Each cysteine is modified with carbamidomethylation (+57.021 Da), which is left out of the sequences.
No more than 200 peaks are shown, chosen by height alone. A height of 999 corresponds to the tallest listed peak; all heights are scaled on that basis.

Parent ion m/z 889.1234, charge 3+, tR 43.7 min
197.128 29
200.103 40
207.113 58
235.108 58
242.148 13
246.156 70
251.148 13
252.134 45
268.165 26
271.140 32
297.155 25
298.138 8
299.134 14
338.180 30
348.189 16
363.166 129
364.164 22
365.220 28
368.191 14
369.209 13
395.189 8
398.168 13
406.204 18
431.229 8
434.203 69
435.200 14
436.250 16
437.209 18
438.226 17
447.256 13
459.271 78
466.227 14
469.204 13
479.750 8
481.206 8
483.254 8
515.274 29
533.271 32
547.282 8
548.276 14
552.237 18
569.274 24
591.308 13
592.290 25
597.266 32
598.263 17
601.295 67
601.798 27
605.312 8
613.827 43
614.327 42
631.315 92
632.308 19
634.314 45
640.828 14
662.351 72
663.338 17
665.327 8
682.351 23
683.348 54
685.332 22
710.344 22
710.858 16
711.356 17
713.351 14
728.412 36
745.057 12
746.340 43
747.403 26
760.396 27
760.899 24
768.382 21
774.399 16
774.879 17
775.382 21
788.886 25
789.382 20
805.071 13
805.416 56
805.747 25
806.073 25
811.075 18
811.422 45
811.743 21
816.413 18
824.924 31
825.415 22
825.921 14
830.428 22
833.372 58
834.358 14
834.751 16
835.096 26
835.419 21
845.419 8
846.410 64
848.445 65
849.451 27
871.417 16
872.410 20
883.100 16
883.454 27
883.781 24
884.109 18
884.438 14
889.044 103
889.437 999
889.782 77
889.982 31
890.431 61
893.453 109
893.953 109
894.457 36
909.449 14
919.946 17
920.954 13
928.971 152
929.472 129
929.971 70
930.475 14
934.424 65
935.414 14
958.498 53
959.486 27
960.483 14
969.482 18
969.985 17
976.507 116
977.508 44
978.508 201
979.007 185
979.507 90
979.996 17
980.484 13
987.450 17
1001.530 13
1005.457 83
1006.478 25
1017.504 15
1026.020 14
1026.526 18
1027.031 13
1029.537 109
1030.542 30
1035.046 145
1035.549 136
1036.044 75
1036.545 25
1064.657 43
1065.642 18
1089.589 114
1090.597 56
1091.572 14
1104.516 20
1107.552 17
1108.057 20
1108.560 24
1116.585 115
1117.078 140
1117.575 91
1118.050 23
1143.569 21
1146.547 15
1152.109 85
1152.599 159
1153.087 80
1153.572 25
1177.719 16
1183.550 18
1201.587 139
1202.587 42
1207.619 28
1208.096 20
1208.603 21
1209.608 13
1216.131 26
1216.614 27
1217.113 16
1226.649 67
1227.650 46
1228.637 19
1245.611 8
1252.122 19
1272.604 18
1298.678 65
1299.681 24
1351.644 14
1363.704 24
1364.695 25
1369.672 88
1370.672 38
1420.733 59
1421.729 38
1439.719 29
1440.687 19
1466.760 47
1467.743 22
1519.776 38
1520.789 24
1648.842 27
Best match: YAQAYIVAHEVGHHLQTLTGTEAR
Chance of being right: 0.99
Modified residues: none
Molecular formula: C118H181N35O36
Monoisotopic mass: 2664.3408 Da
Mass error: +2.8 ppm
Matched intensity: 47%
Bond coverage: 19 of 23
Source protein: Metalloprotease (FRAAL5601, Q0RE77)
Organism: Frankia alni
Measured neutral mass: 2664.348 Da
Fragment assignments: 246.156 y2 +AR, 533.271 y5 +GTE, 634.314 y6 +T, 747.403 y7 +L, 848.445 y8 +T, 976.507 y9 +Q, 1089.589 y10 +L, 1226.649 y11 +H, 613.827 y11(2+), 1363.704 y12 +H, 682.351 y12(2+), 1420.733 y13 +G, 760.396 y14(2+) +V, 1648.842 y15 +E, 824.924 y15(2+), 893.453 y16(2+) +H, 928.971 y17(2+) +A, 978.508 y18(2+) +V, 1035.046 y19(2+) +I, 1116.585 y20(2+) +Y, 1152.109 y21(2+) +A, 1216.131 y22(2+) +Q, 235.108 b2 +YA, 363.166 b3 +Q, 434.203 b4 +A, 597.266 b5 +Y, 710.344 b6 +I, 1017.504 b9 +VAH, 1146.547 b10 +E, 1245.611 b11 +V, 1439.719 b13 +GH, 788.886 b14(2+) +H, 845.419 b15(2+) +L, 909.449 b16(2+) +Q, 830.428 y8-H2O, 958.498 y9-H2O, 959.486 y9-NH3, 479.750 y9-H2O(2+), 605.312 y11-NH3(2+), 816.413 y15-NH3(2+), 1207.619 y22-NH3(2+), 1201.587 b22-H2O(2+), 207.113 a2, 569.274 a5, 883.454 precursor-NH3(3+), 200.103 int. AQ, 242.148 int. LQ, 251.148 int. HL, 271.140 int. AQA, 348.189 int. AYI, 614.327 y11(2+) M+1, 760.899 y14(2+) M+1, 789.382 b14(2+) M+1, 849.451 y8 M+1, 883.781 precursor-NH3(3+) M+1, 884.109 precursor-NH3(3+) M+2, 884.438 precursor-NH3(3+) M+3, 893.953 y16(2+) M+1, 894.457 y16(2+) M+2, 929.472 y17(2+) M+1, 929.971 y17(2+) M+2, 930.475 y17(2+) M+3, 960.483 y9-NH3 M+1, 977.508 y9 M+1, 979.007 y18(2+) M+1, 979.507 y18(2+) M+2, 1035.549 y19(2+) M+1, 1036.044 y19(2+) M+2, 1036.545 y19(2+) M+3, 1090.597 y10 M+1, 1117.078 y20(2+) M+1, 1117.575 y20(2+) M+2, 1227.650 y11 M+1, 1421.729 y13 M+1

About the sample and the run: Source species: Frankia alni ACN14a. Sample conditions: strain: ACN14a. The protease used was trypsin. The instrument was Q Exactive.